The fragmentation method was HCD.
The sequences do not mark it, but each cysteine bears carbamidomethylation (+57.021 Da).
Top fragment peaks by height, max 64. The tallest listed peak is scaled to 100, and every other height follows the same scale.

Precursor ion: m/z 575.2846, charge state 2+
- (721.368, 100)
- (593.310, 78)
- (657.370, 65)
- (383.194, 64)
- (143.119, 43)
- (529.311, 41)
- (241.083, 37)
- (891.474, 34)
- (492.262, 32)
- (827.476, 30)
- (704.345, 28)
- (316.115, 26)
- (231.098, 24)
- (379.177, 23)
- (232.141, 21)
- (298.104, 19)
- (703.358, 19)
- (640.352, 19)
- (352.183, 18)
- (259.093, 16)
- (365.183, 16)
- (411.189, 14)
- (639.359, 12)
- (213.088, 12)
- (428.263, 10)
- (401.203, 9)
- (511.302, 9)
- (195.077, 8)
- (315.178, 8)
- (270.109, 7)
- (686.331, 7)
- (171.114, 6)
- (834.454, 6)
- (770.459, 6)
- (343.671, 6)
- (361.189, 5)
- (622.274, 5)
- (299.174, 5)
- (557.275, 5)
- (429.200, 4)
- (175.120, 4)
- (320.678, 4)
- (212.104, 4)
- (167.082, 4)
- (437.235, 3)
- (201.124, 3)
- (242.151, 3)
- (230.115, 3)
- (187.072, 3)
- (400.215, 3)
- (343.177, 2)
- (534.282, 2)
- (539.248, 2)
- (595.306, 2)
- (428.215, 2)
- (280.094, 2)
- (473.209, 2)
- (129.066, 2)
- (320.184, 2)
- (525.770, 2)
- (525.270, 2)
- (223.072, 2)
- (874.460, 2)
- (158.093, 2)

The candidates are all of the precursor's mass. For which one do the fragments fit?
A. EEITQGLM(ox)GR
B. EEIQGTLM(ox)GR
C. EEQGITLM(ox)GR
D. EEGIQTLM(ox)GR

D

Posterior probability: 0.99
Peak assignments:
y6: 721.368
y5: 593.310
y6-CH4SO: 657.370
int GI-CO: 143.119
y5-CH4SO: 529.311
b2-H2O: 241.083
y8: 891.474
y4: 492.262
y8-CH4SO: 827.476
y6-NH3: 704.345
b3: 316.115
a2: 231.098
y3: 379.177
y2: 232.141
b3-H2O: 298.104
y6-H2O: 703.358
y6-H2O++: 352.183
b2: 259.093
b4-H2O: 411.189
y4-CH4SO: 428.263
a4: 401.203
y3-CH4SO: 315.178
int GI: 171.114
y7: 834.454
y7-CH4SO: 770.459
y6++: 361.189
int GIQ: 299.174
b4: 429.200
y1: 175.120
int QT-H2O: 212.104
y8-H2O++: 437.235
int IQ: 242.151
int QT: 230.115
int EG: 187.072
b5-H2O: 539.248
int EGIQ: 428.215
y1-NH3: 158.093